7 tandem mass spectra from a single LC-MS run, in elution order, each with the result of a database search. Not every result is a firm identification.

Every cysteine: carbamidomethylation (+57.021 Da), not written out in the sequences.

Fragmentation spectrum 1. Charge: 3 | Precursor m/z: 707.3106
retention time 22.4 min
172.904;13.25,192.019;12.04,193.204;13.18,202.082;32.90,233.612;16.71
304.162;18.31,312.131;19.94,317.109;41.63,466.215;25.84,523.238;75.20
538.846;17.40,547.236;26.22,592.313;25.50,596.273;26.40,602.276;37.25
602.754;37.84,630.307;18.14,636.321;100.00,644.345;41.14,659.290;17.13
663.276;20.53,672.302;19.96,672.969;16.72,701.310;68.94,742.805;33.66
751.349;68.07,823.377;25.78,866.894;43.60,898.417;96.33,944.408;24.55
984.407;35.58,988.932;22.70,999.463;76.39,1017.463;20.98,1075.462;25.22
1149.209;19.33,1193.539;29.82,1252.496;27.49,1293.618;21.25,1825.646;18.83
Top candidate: SGGDASSHEVGHTFDLGHD[Dehydrated]GR
How sure: 85%
Close rivals: none close
Share of listed intensity explained: 63%
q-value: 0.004
Measured neutral mass: 2118.910 Da
Residues the ladder does not order: S1-G2, S7-V10, H18-R21
Peak assignments:
b3 202.082
y4^2 233.612
y3-NH3 312.131
b4 317.109
y4 466.215
y5 523.238
b13-H2O^2 602.754
y6 636.321
y19^3 659.290
prec-H2O^3 701.310
b15^2 742.805
y7 751.349
y15^2 823.377
y16^2 866.894
y8 898.417
b11 984.407
y9 999.463
y11 1193.539

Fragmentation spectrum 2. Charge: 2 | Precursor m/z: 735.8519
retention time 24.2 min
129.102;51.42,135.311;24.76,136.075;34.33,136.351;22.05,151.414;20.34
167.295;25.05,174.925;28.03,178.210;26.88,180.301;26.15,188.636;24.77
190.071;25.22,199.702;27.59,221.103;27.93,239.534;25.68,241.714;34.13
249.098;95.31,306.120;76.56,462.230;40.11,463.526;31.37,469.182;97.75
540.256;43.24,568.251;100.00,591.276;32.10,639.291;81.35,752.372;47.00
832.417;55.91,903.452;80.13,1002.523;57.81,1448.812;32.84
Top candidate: HE[Dehydrated]GYVALQESNNK
How sure: 90%
Close rivals: none close
Share of listed intensity explained: 71%
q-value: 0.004
Measured neutral mass: 1469.689 Da
Residues the ladder does not order: H1-E2, S10-K13
Peak assignments:
y1-H2O 129.102
Imm-Y 136.075
a2 221.103
b2 249.098
b3 306.120
y4 462.230
b4 469.182
a5 540.256
b5 568.251
y5 591.276
b6 639.291
b7 752.372
y7 832.417
y8 903.452
y9 1002.523

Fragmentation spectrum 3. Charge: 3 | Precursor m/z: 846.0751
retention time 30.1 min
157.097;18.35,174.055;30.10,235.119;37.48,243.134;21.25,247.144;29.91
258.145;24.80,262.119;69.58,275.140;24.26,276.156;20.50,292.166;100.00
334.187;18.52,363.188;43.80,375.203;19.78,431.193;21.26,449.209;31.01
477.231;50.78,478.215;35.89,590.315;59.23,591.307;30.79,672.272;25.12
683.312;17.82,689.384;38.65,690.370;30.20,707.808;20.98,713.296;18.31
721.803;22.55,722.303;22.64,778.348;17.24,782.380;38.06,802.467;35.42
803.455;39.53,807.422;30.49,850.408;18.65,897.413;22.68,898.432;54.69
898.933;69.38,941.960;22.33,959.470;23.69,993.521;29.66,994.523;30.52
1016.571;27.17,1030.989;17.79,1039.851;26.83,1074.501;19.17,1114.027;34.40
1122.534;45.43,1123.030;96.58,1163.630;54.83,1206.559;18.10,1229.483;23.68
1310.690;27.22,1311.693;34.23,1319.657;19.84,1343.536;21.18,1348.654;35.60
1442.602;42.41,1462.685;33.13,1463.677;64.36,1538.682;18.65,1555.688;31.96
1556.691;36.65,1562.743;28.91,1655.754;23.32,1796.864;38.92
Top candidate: YKPSYTPHVDCGDN[Deamidated]VIVINSEK
How sure: 80%
Close rivals: YKPSYTPHVDCGDNVIVIN[Deamidated]SEK (10%)
Localization is not certain.
Measured neutral mass: 2535.203 Da
Peak assignments for the first candidate:
internal PH 235.119
y2-H2O 258.145
b2-NH3 275.140
y2 276.156
b2 292.166
internal PHV 334.187
y3 363.188
y4 477.231
y5 590.315
internal PSYTPH 683.312
y6 689.384
y7 802.467
y15^2 850.408
y16^2 898.933
y9 1016.571
y18^2 1030.989
y19^2 1074.501
y20-H2O^2 1114.027
b20-NH3^2 1122.534
y20^2 1123.030
y12 1348.654
y13 1463.677
y14 1562.743
y16 1796.864

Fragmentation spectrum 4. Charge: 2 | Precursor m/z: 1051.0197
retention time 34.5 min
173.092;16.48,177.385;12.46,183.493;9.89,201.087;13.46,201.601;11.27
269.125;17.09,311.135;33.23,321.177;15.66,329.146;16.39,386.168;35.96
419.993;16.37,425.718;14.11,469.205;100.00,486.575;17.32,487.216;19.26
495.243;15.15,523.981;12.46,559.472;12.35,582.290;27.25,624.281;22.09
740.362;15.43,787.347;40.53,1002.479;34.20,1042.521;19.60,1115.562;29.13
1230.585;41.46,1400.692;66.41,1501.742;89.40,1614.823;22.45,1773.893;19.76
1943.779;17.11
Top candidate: [Delta:H(2)C(2)]-SSQGTITGIDLSKYESSSSK
How sure: 90%
Close rivals: none close
Share of listed intensity explained: 78%
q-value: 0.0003
Measured neutral mass: 2100.025 Da
Residues the ladder does not order: S1-S2, G8-I9, S12-K13, S18-K20
Peak assignments:
a2 173.092
b2 201.087
b3-H2O 311.135
y3 321.177
b3 329.146
b4 386.168
b5-H2O 469.205
b5 487.216
y5 495.243
b6-H2O 582.290
y6 624.281
b8-H2O 740.362
y7 787.347
y9 1002.479
y10 1115.562
y11 1230.585
y13 1400.692
y14 1501.742
y15 1614.823

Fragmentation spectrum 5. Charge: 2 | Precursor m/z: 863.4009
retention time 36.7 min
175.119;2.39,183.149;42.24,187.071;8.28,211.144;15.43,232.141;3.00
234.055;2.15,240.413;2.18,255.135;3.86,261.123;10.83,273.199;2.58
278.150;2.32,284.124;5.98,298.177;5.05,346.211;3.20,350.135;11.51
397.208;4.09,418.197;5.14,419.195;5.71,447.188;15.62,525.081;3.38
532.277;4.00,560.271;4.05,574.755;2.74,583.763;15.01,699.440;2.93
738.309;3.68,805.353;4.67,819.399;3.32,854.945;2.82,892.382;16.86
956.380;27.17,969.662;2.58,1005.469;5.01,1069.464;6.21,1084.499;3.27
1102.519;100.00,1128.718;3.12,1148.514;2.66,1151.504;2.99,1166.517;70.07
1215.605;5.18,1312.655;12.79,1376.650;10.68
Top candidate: GEYPIPISMTEEM[Oxidation]GR
How sure: 85%
Close rivals: none close
Share of listed intensity explained: 73%
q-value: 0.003
Measured neutral mass: 1724.787 Da
Residues the ladder does not order: G1-E2, S8-M9, T10-M13
Peak assignments:
y1 175.119
b2 187.071
y2 232.141
internal PIS 298.177
b3 350.135
a4 419.195
b4 447.188
a5 532.277
b5 560.271
y10-H2O^2 574.755
y10^2 583.763
y6 738.309
y7-CH4SO 805.353
y8-CH4SO 892.382
y8 956.380
y9-CH4SO 1005.469
y9 1069.464
y10-CH4SO 1102.519
y10-H2O 1148.514
y10 1166.517
y11-CH4SO 1215.605
y12-CH4SO 1312.655
y12 1376.650

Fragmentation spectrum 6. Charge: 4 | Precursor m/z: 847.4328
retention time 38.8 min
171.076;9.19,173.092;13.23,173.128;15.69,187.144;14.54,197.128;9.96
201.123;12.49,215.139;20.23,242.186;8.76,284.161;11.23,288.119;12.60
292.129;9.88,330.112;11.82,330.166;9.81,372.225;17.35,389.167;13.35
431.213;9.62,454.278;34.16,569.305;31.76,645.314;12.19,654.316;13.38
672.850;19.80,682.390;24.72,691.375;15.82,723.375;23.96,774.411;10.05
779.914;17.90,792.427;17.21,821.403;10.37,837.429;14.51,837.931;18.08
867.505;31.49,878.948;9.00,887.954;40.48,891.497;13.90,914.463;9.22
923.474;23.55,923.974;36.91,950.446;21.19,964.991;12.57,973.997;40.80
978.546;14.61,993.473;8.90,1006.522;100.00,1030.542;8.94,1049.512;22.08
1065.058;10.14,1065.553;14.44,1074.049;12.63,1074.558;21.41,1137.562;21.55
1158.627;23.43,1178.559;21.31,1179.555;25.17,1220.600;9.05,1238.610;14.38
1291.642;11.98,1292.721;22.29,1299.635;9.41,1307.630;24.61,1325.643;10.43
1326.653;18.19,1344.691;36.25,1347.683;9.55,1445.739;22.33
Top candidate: KLTGGSFTVDMTSLTATDLTGEYQGKLN[Deamidated]GHLK selected as M+2
How sure: 90%
Close rivals: none close
Share of listed intensity explained: 79%
Measured neutral mass: 3385.702 Da (M+2 peak)
Residues the ladder does not order: K1-L2, T3-F7, G21-E22, Y23-Q24, G25-K26, G29-K32
Peak assignments:
internal TA 173.092
internal TV-CO 173.128
internal LT-CO 187.144
internal LT-H2O 197.128
internal TV 201.123
internal LT 215.139
b2 242.186
internal ATD 288.119
internal YQ 292.129
internal TDL 330.166
internal TATD 389.167
internal TDLT 431.213
y4 454.278
y5 569.305
b13-H2O^2 654.316
y12^2 672.850
y6 682.390
b7 691.375
y13^2 723.375
b8-H2O 774.411
y14^2 779.914
b8 792.427
y15^2 837.429
y15^2+i 837.931
y8 867.505
y16-H2O^2 878.948
y16^2 887.954
b9 891.497
y17-H2O^2 914.463
y17^2 923.474
y17^2+i 923.974
y18-H2O^2 964.991
y18^2 973.997
y9-NH3 978.546
b10 1006.522
y19^2 1030.542
y20^2 1074.049
y20^2+i 1074.558
b11 1137.562
y10 1158.627
b12-H2O 1220.600
b12 1238.610
b13-H2O 1307.630
b13 1325.643
b13+i 1326.653
y12 1344.691
y13 1445.739

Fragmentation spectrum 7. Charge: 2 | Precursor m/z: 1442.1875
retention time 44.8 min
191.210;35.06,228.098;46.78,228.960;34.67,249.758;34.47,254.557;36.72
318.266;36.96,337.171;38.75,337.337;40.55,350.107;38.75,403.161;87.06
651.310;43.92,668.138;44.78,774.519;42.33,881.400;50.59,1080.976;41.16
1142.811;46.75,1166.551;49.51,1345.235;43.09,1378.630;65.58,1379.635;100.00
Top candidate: TGSFISSTFYGDKLPDWVTEFNNEK selected as M+1
How sure: 60%
Close rivals: none close
Measured neutral mass: 2882.360 Da (M+1 peak)
Peak assignments:
b3-H2O 228.098
y5 651.310
y7 881.400
y9 1166.551
y11 1378.630
y11+i 1379.635

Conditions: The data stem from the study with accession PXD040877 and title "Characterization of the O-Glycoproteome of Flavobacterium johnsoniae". The sample analysed here came from Flavobacterium johnsoniae UW101. The sample: strain: UW101; extract: SDS-PAGE gel bands, trypsin digest. Digest: trypsin. Acquisition was done on Orbitrap Fusion Lumos.